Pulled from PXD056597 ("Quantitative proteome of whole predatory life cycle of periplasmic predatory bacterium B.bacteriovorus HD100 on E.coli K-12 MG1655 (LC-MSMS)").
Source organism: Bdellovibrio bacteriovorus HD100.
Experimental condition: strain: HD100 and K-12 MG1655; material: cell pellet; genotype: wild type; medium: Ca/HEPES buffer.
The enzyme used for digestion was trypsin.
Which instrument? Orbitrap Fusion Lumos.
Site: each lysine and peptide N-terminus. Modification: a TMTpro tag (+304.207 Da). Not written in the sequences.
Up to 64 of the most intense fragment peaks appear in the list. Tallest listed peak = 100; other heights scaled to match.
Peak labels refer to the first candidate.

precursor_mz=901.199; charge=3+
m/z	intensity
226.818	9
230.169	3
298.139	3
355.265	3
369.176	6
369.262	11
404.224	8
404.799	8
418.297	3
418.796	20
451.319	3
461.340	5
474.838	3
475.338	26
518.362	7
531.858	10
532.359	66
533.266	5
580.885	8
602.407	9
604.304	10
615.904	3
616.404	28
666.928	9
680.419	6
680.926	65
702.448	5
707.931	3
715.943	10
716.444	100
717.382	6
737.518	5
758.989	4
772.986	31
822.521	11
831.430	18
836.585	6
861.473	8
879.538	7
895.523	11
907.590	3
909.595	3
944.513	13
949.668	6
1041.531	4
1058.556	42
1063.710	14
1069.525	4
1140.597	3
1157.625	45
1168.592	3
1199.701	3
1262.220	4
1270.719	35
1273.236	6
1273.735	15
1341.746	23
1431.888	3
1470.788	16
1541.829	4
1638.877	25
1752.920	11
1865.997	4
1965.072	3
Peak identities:
- 404.224: y3 +QTR
- 533.266: y4 +E
- 604.304: y5 +A
- 717.382: y6 +L
- 831.430: y7 +N
- 944.513: y8 +L
- 1058.556: y9 +N
- 1157.625: y10 +V
- 1270.719: y11 +I
- 1341.746: y12 +A
- 1470.788: y13 +E
- 1541.829: y14 +A
- 1638.877: y15 +P
- 1752.920: y16 +N
- 1865.997: y17 +I
- 1965.072: y18 +V
- 737.518: b1 +K
- 369.262: b1(2+)
- 836.585: b2 +V
- 418.796: b2(2+)
- 949.668: b3 +I
- 475.338: b3(2+)
- 1063.710: b4 +N
- 532.359: b4(2+)
- 580.885: b5(2+) +P
- 616.404: b6(2+) +A
- 680.926: b7(2+) +E
- 1431.888: b8 +A
- 716.444: b8(2+)
- 772.986: b9(2+) +I
- 822.521: b10(2+) +V
- 879.538: b11(2+) +N
- 1041.531: y9-17
- 1140.597: y10-17
- 707.931: b8-17(2+)
- 895.523: parent-17(3+)
- 298.139: int PAE
- 369.176: int PAEA
Candidate peptides: {"KVINPAEAIVNLNLAEQTR": "confident, 99%"}
PTMs: only the fixed ones | Calculated monoisotopic mass: 2700.5783 Da | Matched intensity: 82% | Backbone bonds with an ion: 16 of 18 | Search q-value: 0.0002 | Protein match: RNA polymerase sigma factor SigA (rpoD, Q6MR57) | Taxon: Bdellovibrio bacteriovorus | Neutral mass: 2700.575 Da